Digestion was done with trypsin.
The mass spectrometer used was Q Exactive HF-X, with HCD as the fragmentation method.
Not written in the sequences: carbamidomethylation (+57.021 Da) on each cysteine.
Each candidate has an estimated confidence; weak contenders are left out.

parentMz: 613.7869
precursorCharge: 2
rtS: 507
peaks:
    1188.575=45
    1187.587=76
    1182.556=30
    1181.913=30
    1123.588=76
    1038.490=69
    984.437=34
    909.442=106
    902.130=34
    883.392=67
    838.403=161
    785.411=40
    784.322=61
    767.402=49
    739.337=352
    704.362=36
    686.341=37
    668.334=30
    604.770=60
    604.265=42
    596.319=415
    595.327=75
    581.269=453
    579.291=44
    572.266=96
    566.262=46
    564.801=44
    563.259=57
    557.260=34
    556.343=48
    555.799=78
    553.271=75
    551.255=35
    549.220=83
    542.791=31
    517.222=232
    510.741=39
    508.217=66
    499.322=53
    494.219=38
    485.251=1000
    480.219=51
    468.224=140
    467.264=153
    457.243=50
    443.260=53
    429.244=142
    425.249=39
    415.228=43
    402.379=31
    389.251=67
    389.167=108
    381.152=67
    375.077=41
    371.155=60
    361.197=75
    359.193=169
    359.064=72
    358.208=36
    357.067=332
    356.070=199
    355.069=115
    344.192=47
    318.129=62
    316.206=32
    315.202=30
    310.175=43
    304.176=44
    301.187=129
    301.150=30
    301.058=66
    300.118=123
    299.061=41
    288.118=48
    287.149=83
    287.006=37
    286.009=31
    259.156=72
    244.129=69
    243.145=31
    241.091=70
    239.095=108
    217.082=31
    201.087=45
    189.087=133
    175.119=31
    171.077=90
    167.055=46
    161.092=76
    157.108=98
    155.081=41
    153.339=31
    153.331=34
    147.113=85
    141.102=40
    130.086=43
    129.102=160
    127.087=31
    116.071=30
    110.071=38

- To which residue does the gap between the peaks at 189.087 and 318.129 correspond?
  The gap amounts to 129.042; the matching residue is glutamate (E) at residue mass 129.043.

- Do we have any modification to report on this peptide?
  No reportable modification.

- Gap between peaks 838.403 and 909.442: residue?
  It works out to 71.039, which fits alanine (A) (residue mass 71.037).

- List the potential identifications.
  {"TSEAVGEGHPDK": "very strong, 99%"}

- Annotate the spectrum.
  * 147.113 = y1 +K
* 359.193 = y3 +PD
* 553.271 = y5 +GH
* 739.337 = y7 +GE
* 838.403 = y8 +V
* 909.442 = y9 +A
* 1038.490 = y10 +E
* 563.259 = y11^2+ +S
* 189.087 = b2 +TS
* 318.129 = b3 +E
* 389.167 = b4 +A
* 129.102 = y1-H2O
* 130.086 = y1-NH3
* 244.129 = y2-H2O
* 510.741 = y10-H2O^2+
* 171.077 = b2-H2O
* 300.118 = b3-H2O
* 371.155 = b4-H2O
* 161.092 = a2
* 288.118 = internal-SEA
* 381.152 = internal-GEGH
* 110.071 = imm. H

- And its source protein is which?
  S-adenosylmethionine synthase (A0A0F7SXZ6), residues 18 to 29.